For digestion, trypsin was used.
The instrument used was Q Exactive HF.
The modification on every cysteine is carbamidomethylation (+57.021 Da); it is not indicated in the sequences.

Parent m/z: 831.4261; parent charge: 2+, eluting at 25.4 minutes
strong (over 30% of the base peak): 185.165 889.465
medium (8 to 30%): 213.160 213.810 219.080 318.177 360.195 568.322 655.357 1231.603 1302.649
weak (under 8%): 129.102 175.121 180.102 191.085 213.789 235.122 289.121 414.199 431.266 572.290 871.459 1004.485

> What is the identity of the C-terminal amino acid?
Lysine (K)

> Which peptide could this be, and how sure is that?
VIM[Oxidation]AGGIDPHSHIGGGK (prob. 99%)

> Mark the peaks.
y9 (889.465), a2 (185.165), b3 (360.195), b2 (213.160), y4 (318.177), y6 (568.322), b12 (1231.603), int(M[Oxidation]A) (219.080), y7 (655.357), y14 (1302.649), y1-H2O (129.102), int(PHSHI) (572.290), y9-H2O (871.459), int(M[Oxidation]A-CO) (191.085), y10 (1004.485), y5 (431.266)

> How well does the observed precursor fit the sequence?
Calculation gives m/z 831.4250, hence an error of +1.3 ppm.

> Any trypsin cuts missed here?
Count: 0.

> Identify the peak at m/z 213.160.
m/z 213.160, ion b2, the first 2 residues (VI), charge 1+.